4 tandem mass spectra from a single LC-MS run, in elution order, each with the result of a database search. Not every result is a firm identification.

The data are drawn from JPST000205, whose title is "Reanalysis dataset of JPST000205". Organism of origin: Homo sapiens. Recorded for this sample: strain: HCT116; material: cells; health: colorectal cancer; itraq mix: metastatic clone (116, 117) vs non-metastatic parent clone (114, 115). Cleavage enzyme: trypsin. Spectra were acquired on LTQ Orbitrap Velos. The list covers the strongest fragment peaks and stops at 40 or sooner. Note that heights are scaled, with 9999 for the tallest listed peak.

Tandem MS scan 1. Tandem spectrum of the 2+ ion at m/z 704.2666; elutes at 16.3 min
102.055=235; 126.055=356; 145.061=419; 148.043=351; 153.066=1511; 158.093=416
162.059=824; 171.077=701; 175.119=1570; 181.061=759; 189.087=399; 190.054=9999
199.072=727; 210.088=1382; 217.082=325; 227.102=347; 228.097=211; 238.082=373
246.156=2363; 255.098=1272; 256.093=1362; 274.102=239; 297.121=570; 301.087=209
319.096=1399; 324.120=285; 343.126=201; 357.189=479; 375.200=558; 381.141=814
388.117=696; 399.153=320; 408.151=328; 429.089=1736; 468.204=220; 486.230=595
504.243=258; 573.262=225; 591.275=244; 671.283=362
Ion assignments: nothing assigned
Candidate peptides: unidentified
Precursor neutral mass: 1406.519 Da

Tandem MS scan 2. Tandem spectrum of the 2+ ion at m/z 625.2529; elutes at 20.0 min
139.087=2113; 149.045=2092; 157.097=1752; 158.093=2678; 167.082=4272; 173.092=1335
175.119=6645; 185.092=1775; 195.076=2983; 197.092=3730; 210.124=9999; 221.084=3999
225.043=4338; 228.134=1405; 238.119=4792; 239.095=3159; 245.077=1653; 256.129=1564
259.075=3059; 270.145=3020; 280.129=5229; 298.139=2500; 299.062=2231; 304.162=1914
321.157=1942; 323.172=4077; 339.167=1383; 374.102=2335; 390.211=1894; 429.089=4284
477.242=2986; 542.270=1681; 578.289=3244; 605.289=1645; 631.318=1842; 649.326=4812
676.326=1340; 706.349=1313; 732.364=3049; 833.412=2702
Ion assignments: 175.119 [y1], 158.093 [y1-NH3], 304.162 [y2]
Candidate peptides:
#1 [Acetyl]-MADEEAEQER, 0.25
Precursor neutral mass: 1248.491 Da

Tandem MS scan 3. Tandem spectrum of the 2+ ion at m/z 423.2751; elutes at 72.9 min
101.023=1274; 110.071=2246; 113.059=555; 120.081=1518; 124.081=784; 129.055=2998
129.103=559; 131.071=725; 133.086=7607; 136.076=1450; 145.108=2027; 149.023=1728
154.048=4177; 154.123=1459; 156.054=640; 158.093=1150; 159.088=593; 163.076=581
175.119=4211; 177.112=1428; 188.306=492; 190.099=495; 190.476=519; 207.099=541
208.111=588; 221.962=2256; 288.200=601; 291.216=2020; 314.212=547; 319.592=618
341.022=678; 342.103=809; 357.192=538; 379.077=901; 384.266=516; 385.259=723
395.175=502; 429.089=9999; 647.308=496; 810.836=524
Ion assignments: nothing assigned
Candidate peptides: none found
Precursor neutral mass: 844.536 Da

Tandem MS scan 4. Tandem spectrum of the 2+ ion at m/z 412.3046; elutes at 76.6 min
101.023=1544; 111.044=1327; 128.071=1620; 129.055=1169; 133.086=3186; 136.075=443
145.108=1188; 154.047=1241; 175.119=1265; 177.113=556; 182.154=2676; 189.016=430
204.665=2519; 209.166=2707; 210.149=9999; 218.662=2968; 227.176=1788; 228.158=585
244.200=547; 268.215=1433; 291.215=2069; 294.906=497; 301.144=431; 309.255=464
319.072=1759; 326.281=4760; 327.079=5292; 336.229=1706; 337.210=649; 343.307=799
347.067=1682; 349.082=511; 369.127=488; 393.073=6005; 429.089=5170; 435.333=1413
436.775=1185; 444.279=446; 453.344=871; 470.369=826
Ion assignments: nothing assigned
Candidate peptides: no confident match
Precursor neutral mass: 822.595 Da